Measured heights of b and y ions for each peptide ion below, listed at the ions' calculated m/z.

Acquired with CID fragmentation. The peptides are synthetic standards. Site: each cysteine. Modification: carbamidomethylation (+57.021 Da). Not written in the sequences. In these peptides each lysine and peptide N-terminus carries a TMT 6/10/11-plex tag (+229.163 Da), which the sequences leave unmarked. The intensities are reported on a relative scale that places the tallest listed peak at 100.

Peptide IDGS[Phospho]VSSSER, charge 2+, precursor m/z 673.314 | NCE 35
304.162|4 y2
343.254|9 b1
391.194|9 y3
458.281|59 b2
478.226|17 y4
502.190|4 y9^2+
515.303|4 b3
565.258|30 y5
664.326|100 y6
682.301|1 b4
781.369|1 b5
831.324|1 y7
868.401|4 b6
888.346|15 y8
955.434|1 b7
1003.373|4 y9
1171.508|5 b9

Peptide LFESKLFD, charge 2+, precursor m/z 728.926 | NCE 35
343.254|18 b1
490.323|9 b2
532.331|42 b5^2+
588.873|78 b6^2+
619.365|26 b3
662.407|100 b7^2+
706.397|10 b4
751.455|4 y4
838.487|25 y5
967.530|14 y6
1063.655|1 b5
1114.598|35 y7

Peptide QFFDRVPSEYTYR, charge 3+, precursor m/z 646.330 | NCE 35
338.182|2 y2
358.229|12 b1
439.230|2 y3
458.214|15 y7^2+
462.250|47 b5^2+
505.297|15 b2
511.785|15 b6^2+
560.311|5 b7^2+
585.799|100 y9^2+
602.293|34 y4
603.827|14 b8^2+
652.366|10 b3
668.348|36 b9^2+
716.846|5 y11^2+
731.336|8 y5
749.880|27 b10^2+
767.393|69 b4
790.381|25 y12^2+
800.404|49 b11^2+
818.368|10 y6
881.936|22 b12^2+
915.421|56 y7
1014.489|22 y8
1022.562|2 b6

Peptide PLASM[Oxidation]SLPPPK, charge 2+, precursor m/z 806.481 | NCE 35
376.276|4 y1
440.307|4 b2
473.328|10 y2
511.344|7 b3
570.381|10 y3
586.831|5 y9^2+
598.376|4 b4
667.434|100 y4
745.412|5 b5
780.518|5 y5
832.444|7 b6
867.550|3 y6
945.528|57 b7
1014.586|1 y7
1042.580|3 b8
1101.618|4 y8
1172.655|2 y9

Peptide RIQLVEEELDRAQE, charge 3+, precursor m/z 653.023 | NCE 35
314.211|3 b3^2+
370.753|5 b4^2+
386.271|3 b1
420.287|8 b5^2+
484.808|26 b6^2+
495.230|1 y8^2+
499.355|2 b2
503.257|50 y4
549.329|22 b7^2+
559.752|2 y9^2+
609.286|3 y10^2+
613.851|47 b8^2+
618.284|19 y5
627.414|7 b3
665.828|2 y11^2+
670.393|10 b9^2+
727.906|100 b10^2+
729.857|6 y12^2+
731.368|15 y6
740.498|4 b4
786.399|4 y13^2+
805.957|2 b11^2+
839.566|5 b5
841.475|3 b12^2+
860.411|10 y7
968.609|3 b6
989.453|10 y8
1097.652|2 b7
1118.496|7 y9
1217.564|1 y10
1226.694|2 b8